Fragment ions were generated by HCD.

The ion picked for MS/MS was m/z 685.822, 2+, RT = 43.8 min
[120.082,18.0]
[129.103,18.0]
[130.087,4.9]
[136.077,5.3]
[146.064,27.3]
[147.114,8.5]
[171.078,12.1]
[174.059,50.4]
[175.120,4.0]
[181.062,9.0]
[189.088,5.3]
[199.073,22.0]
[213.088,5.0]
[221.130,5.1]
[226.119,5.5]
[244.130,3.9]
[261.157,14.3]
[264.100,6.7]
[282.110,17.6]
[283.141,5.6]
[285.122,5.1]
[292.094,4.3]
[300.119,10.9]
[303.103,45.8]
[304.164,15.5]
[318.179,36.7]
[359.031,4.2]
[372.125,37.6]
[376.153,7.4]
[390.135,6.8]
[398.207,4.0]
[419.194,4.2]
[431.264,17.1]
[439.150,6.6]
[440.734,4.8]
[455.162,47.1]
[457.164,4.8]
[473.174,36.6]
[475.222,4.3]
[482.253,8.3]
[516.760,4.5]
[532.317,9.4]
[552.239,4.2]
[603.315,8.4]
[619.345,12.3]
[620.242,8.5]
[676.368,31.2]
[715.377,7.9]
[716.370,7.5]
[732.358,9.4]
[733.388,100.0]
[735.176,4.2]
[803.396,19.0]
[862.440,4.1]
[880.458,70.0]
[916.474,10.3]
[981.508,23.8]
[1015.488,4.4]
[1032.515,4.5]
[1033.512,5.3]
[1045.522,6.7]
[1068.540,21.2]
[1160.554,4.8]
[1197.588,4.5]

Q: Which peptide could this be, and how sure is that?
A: [+42.0106]-MESTFGGSTLGNK
Certainty: 0.99
Other possibilities: -

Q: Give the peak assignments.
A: 733.388 -> y8; 880.458 -> y9; 174.059 -> b1; 303.103 -> b2; 372.125 -> b3-H2O; 318.179 -> y3; 473.174 -> b4-H2O; 676.368 -> y7; 146.064 -> a1; 981.508 -> y10; 1068.540 -> y11; 129.103 -> y1-H2O; 120.082 -> imm(F); 431.264 -> y4; 261.157 -> y2; 619.345 -> y6; 171.078 -> int ST-H2O; 532.317 -> y5; 620.242 -> b5-H2O; 147.114 -> y1; 482.253 -> y10-H2O²⁺; 715.377 -> y8-H2O; 390.135 -> b3; 189.088 -> int ST; 130.087 -> y1-NH3; 440.734 -> y9²⁺; 1197.588 -> y12; 862.440 -> y9-H2O; 244.130 -> y2-NH3

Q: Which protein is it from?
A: Cytosolic carboxypeptidase 2 (AGBL2, Q5U5Z8), residues 629 to 641.

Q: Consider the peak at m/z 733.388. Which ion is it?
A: Ion: y8. m/z: 733.388. Corresponds to the last 8 residues (GGSTLGNK), charge 1+.